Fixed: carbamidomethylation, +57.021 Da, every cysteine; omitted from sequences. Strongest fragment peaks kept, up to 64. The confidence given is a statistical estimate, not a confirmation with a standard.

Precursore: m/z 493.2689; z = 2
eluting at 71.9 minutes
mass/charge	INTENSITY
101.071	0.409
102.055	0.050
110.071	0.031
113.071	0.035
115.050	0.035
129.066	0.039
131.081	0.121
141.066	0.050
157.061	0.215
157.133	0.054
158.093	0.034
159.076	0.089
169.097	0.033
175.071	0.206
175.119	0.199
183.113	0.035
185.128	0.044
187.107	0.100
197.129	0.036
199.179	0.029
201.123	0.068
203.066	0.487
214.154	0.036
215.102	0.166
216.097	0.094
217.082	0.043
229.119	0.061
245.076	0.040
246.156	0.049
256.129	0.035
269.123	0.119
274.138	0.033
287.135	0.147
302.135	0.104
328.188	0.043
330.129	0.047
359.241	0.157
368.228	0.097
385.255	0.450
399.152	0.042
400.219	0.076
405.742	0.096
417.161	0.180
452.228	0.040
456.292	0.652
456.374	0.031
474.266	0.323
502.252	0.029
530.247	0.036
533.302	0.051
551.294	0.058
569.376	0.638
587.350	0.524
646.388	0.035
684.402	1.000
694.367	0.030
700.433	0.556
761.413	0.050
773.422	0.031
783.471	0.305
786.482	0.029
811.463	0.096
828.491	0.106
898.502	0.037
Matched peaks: 175.119 -> y1+, 385.255 -> y3+, 456.292 -> y4+, 569.376 -> y5+, 684.402 -> y6+, 783.471 -> y7+, 898.502 -> y8+, 203.066 -> b2+, 302.135 -> b3+, 417.161 -> b4+, 530.247 -> b5+, 158.093 -> y1-NH3+, 368.228 -> y3-NH3+, 399.152 -> b4-H2O+, 175.071 -> a2+, 274.138 -> a3+, 502.252 -> a5+, 157.133 -> LA-CO internal, 169.097 -> AP internal, 185.128 -> LA internal, 187.107 -> DV-CO internal, 201.123 -> DL-CO internal, 215.102 -> DV internal, 229.119 -> DL internal, 328.188 -> VDL internal, 330.129 -> DVD internal
Sequences that fit:
- SDVDLAPLR [0.99]
Bonds covered: 7 of 8 | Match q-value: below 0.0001 | Neutral mass: 984.523 Da | Order not fixed by the main ion series: P7-L8
Likely also present: ASQLIDLAR, 2+, precursor 493.79. Ions: 159.076 -> b2+, 246.156 -> y2+, 287.135 -> b3+, 359.241 -> y3+, 400.219 -> b4+, 474.266 -> y4+, 587.350 -> y5+, 700.433 -> y6+, 828.491 -> y7+

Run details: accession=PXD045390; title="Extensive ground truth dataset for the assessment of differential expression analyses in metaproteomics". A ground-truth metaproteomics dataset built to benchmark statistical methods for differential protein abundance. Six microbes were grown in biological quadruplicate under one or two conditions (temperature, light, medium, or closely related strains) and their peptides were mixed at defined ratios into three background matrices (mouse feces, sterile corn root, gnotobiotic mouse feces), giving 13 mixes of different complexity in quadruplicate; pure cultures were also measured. Digestion enzyme: trypsin. The instrument in this experiment was Orbitrap Exploris 480; ions were fragmented by HCD.